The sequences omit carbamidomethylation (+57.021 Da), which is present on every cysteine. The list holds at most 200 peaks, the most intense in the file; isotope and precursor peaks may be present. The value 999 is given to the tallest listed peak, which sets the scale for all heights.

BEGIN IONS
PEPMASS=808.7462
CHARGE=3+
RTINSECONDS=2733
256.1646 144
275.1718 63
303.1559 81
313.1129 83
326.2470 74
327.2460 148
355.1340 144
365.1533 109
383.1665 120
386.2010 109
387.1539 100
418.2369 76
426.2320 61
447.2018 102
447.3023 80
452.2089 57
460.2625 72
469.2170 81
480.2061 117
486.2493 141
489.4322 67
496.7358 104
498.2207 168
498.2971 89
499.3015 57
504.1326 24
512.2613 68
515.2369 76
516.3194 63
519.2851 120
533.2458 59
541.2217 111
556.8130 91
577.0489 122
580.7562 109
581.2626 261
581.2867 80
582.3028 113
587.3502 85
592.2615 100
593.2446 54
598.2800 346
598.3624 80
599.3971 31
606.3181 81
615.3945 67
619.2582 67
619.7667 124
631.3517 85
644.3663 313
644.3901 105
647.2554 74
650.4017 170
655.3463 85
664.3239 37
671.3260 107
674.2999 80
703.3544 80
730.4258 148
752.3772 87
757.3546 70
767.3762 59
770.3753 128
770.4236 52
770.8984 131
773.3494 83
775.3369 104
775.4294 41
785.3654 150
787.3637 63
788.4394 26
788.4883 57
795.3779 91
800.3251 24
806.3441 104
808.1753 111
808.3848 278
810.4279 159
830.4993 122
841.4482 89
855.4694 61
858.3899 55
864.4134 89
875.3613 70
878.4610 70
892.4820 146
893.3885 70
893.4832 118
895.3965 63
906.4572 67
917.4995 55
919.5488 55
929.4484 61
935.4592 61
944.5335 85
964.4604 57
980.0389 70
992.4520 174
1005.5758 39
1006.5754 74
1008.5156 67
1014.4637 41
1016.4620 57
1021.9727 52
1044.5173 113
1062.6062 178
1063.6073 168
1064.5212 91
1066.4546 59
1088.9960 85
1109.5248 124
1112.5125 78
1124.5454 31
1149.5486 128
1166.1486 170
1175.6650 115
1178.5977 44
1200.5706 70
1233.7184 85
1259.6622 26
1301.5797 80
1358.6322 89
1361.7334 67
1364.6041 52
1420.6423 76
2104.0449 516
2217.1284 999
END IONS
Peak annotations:
275.1718 → y2
516.3194 → y4
644.3663 → y5
647.2554 → b6-NH3
875.3613 → b8-H2O
892.4820 → y7
893.3885 → b8
893.4832 → y7 M+1
964.4604 → a9
992.4520 → b9
1005.5758 → y8
1062.6062 → y9
1063.6073 → y9 M+1
1175.6650 → y10
1361.7334 → y12
Top hit: MM(ox)GLSQTQVADALGITFQQIQK
Confidence: tentative, 55%
Competing matches: M(ox)MGLSQTQVADALGITFQQIQK (speculative, 35%)
Precursor neutral mass: 2423.217 Da

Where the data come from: The sample material stems from Caulobacter vibrioides NA1000. The sample: strain: NA1000; material: whole cells. Digest: trypsin. The measurements were made on timsTOF Pro.